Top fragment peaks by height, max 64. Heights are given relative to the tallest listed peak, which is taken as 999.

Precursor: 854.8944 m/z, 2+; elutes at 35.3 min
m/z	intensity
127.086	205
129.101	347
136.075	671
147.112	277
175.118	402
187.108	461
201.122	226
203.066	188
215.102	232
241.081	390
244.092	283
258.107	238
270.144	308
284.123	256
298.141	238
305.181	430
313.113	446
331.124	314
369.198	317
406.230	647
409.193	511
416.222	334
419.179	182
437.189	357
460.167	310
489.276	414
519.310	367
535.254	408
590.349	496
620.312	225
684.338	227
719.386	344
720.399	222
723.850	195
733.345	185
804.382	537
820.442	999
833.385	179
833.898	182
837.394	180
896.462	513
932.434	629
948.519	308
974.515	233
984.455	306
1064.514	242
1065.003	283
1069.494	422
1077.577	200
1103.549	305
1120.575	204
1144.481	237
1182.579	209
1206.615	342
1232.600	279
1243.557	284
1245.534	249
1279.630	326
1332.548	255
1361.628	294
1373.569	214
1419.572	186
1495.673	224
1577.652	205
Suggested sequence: DSQEEEK[Carbamyl]TEALTSAK [0.90]
PTMs: carbamylation on K7
Intensity explained: 32%
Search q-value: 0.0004
Neutral mass: 1707.774 Da
Interpreted peaks:
y1-H2O: 129.101
y1: 147.112
y2-NH3: 201.122
b2: 203.066
y3: 305.181
b3-H2O: 313.113
b3: 331.124
y4: 406.230
b4: 460.167
y5: 519.310
y6: 590.349
y7: 719.386
y8: 820.442
y9-NH3: 974.515
y10-NH3: 1103.549
y10: 1120.575
y11-NH3: 1232.600
y12-NH3: 1361.628

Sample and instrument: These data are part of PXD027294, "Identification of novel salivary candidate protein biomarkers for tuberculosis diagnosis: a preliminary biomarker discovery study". Sample source (organism): Homo sapiens. Sample conditions: material: saliva. Enzyme: trypsin. Data were collected with HCD fragmentation on Q Exactive.